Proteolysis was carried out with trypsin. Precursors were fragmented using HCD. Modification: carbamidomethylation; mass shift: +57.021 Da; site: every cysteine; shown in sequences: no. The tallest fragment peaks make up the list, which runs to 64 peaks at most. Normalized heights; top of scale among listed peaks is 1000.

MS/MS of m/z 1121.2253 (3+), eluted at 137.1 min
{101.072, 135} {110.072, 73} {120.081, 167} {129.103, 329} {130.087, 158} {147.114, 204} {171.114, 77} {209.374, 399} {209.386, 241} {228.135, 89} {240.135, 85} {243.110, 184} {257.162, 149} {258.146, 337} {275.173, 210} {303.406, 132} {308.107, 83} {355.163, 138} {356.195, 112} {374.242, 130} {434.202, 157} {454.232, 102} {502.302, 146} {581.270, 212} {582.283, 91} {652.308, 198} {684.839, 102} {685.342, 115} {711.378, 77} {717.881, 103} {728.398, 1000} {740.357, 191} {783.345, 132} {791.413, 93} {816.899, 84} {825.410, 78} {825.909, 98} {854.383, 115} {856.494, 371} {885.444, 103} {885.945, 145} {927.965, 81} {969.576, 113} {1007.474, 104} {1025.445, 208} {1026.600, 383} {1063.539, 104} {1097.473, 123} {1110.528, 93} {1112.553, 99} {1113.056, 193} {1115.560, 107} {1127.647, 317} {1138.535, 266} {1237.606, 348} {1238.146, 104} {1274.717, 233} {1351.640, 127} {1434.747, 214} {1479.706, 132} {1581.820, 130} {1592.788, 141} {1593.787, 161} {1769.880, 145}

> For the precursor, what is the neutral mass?
3360.654 Da. Working: subtract the proton mass 1.00728 from the m/z, then multiply by 3.

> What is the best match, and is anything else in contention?
- LGSSQNWDHIVNQIGMFCFTGLKPEQVQK | 0.99

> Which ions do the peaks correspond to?
728.40: y6
1026.60: y9
856.49: y7
1237.61: b11
258.15: b3
129.10: y1-H2O
1127.65: y10
1138.54: b10
1274.72: y11
1434.75: y12
275.17: y2
1025.45: b9
147.11: y1
740.36: b13++
243.11: int. QN
120.08: Imm-F
1593.79: b14 13C
130.09: y1-NH3
257.16: y2-H2O
502.30: y4
885.95: y15++ 13C
1769.88: y15
1592.79: b14
355.16: int. PEQ
101.07: Imm-Q
1479.71: b13
374.24: y3
1581.82: y13
1351.64: b12
969.58: y8
356.20: int. NQI
1115.56: p-NH3+++
885.44: y15++
717.88: y12++
454.23: int. PEQV
825.91: b15++ 13C
791.41: y13++
228.14: int. QV
240.14: b3-H2O
816.90: b15-NH3++
308.11: int. FC
825.41: b15++
711.38: y6-NH3
171.11: b2
110.07: Imm-H

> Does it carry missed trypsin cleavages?
Missed sites: 0.

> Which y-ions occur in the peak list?
y1, y2, y3, y4, y6, y7, y8, y9, y10, y11, y12, y13 and y15.

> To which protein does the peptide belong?
Aspartate aminotransferase (Got2-RA, H5V866), residues 367 to 395 (other genes whose proteins hold it: 1).

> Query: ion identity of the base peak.
mz=728.398; ion=y6; description=the last 6 residues (PEQVQK), charge 1+